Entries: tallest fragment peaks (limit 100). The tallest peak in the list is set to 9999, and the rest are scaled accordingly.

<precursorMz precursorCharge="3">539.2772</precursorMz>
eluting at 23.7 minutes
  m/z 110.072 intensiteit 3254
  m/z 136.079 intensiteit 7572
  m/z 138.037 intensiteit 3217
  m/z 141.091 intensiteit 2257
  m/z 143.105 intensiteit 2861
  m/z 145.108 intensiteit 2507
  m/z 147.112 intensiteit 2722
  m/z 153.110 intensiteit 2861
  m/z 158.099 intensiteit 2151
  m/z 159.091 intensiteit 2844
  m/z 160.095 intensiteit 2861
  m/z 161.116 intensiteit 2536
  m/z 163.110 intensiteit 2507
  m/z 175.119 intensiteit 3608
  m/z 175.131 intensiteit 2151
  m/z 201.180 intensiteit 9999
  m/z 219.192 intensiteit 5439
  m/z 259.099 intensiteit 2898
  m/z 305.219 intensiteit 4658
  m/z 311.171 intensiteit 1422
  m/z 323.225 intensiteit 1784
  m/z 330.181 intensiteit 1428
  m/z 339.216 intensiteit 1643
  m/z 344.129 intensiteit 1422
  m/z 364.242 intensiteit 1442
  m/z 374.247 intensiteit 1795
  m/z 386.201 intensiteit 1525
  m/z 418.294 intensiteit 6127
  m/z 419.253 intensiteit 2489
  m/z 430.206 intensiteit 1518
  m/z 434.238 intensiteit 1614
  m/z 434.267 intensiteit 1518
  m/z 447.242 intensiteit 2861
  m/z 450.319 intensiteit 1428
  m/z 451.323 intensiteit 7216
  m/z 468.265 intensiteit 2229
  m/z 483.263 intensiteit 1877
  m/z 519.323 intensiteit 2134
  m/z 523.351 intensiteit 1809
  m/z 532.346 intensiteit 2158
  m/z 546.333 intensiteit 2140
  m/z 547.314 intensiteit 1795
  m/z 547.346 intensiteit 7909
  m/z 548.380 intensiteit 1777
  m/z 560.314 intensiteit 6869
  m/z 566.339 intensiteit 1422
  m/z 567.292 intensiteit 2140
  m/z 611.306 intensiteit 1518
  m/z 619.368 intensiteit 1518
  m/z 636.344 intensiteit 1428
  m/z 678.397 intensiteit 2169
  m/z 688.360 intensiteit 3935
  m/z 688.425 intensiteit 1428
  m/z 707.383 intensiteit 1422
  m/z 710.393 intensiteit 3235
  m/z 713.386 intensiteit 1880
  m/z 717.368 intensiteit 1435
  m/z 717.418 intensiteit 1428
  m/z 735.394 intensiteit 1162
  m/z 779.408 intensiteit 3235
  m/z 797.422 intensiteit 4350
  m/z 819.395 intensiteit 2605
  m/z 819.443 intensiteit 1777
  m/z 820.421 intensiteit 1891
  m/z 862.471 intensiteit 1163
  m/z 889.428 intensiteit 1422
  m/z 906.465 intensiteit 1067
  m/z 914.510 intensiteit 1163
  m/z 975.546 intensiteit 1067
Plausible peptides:
1) (itraq8)-IEYSMQLNASR [0.99]
PTMs: an iTRAQ 8-plex tag on the N-terminus; Molecular formula: C62[13C]7H114N19[15N]O22S; Precursor error: -15.1 ppm; Intensity explained: 25%; Bonds covered: 7 of 10; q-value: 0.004; Order not shown by the fragments: L7-S10
Fragment assignments: {"b2": 547.346, "y5": 560.314, "b1": 418.294, "b4": 797.422, "y6": 688.360, "y1": 175.119, "b3": 710.393, "b4-H2O": 779.408, "y7": 819.395, "int(LNAS)": 386.201, "y4-NH3": 430.206, "y8-NH3": 889.428}

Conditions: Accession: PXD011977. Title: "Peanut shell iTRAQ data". This one is from Arachis hypogaea. Sample details: run type: fraction series; material: shell; extract: high-pH reversed-phase peptide fraction; itraq channels: mixed treatment conditions. The proteins underwent trypsin digestion. The instrument in this experiment was TripleTOF 5600.